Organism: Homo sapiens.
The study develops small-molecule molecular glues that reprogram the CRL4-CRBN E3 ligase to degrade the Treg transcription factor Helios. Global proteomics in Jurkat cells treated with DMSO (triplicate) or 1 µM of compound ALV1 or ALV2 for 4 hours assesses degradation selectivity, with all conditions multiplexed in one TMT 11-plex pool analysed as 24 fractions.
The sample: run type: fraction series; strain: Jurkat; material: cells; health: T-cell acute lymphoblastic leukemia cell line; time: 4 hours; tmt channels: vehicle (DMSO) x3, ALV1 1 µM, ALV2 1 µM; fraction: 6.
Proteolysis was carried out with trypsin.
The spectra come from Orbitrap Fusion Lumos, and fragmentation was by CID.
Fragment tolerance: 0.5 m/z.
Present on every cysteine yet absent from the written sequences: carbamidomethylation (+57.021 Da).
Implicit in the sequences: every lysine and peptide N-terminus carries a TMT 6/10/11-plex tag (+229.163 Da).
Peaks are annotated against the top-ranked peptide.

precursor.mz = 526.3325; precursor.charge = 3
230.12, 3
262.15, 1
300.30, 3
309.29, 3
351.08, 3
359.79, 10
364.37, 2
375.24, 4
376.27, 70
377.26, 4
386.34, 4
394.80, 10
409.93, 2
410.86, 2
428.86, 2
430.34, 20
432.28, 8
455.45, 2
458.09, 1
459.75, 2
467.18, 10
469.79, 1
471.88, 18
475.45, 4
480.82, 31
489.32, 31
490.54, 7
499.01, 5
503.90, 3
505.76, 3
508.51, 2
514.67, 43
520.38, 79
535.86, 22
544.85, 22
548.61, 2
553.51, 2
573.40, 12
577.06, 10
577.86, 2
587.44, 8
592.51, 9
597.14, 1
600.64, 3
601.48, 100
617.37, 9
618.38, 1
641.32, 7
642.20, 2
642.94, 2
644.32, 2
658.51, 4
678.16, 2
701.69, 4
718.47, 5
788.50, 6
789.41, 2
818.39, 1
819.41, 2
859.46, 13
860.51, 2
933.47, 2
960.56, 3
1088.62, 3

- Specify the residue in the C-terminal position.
  The residue is lysine (K).

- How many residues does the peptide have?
  Residue count: 10.

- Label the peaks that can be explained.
  309.29 is y3(2+); 359.79 is y4(2+); 376.27 is y1; 377.26 is y1 M+1; 394.80 is b5(2+); 430.34 is b6(2+); 459.75 is y6-H2O(2+); 471.88 is b7-H2O(2+); 480.82 is b7(2+); 489.32 is y2; 520.38 is precursor-H2O(3+); 535.86 is b8-H2O(2+); 544.85 is b8(2+); 573.40 is y8-H2O(2+); 592.51 is b9-H2O(2+); 601.48 is b9(2+); 617.37 is y3; 618.38 is y3 M+1; 641.32 is b4; 642.20 is b4 M+1; 718.47 is y4; 788.50 is b5; 859.46 is b6; 860.51 is b6 M+1; 960.56 is b7; 1088.62 is b8

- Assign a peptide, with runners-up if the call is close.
  LALNFATQIK [0.99]

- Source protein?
  Protein diaphanous homolog 2 (DIAPH2, O60879), residues 674 to 683.